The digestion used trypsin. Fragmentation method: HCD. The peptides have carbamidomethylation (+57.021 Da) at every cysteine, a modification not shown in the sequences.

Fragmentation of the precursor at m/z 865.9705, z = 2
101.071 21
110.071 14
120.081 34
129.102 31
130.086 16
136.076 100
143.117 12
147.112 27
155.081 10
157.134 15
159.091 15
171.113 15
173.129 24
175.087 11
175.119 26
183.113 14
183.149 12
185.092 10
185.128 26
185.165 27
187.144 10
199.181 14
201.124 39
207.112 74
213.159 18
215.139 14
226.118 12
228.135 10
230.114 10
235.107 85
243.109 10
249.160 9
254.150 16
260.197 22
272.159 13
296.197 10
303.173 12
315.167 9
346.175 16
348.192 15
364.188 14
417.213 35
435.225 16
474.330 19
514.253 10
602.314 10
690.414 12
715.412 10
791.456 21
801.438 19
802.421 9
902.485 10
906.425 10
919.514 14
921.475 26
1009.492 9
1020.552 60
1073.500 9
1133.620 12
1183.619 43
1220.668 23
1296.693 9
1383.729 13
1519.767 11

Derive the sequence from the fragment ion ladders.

With m/z 865.9705 and charge 2+, the precursor has a neutral mass of 1729.926 Da.

y series, read from the C-terminus, beginning at water plus a proton (19.018):
y1 147.112: +128.094 = K
y2 260.197: +113.085 = L/I
y4 474.330: +214.133 = a gap consistent with L/I + T
y6 690.414: +216.084 = a gap consistent with D + T, or E + S
y7 791.456: +101.042 = T
y8 919.514: +128.058 = Q
y9 1020.552: +101.038 = T
y10 1183.619: +163.067 = Y
y11 1296.693: +113.074 = L/I
y12 1383.729: +87.036 = S
Going from the last y ion to the whole peptide (MH+): 347.20 = a gap, not read here

b series (read from the N-terminus; start 1.007, a proton):
b2 235.107: +234.100 = a gap consistent with A + Y, or F + S, or H + P
b3 348.192: +113.085 = L/I
b4 435.225: +87.033 = S

Together the steps give <234.100>LSLYTQT<216.084><214.133>LK, with each open stretch written as its mass. Read L as L or I.

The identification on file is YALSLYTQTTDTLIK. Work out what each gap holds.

234.100: YA, 234.100 by calculation
216.084: TD, 216.075 by calculation
214.133: TL, 214.132 by calculation
Total: 1729.914 Da calculated, 1729.926 Da from the precursor.

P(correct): 0.99
Assigned peaks: y1 147.112, y2 260.197, y4 474.330, y6 690.414, y7 791.456, y8 919.514, y9 1020.552, y10 1183.619, y11 1296.693, y12 1383.729, b2 235.107, b3 348.192, b4 435.225, y1-H2O 129.102, y1-NH3 130.086, y8-NH3 902.485, b4-H2O 417.213, a2 207.112, internal-AL-CO 157.134, internal-LS-CO 173.129, internal-LS-H2O 183.113, internal-AL 185.128, internal-TL-CO 187.144, internal-LS 201.124, internal-TL 215.139, internal-TQ 230.114, internal-ALS-H2O 254.150, internal-ALS 272.159, internal-SLY-H2O 346.175, internal-SLY 364.188, imm Q 101.071, imm Y 136.076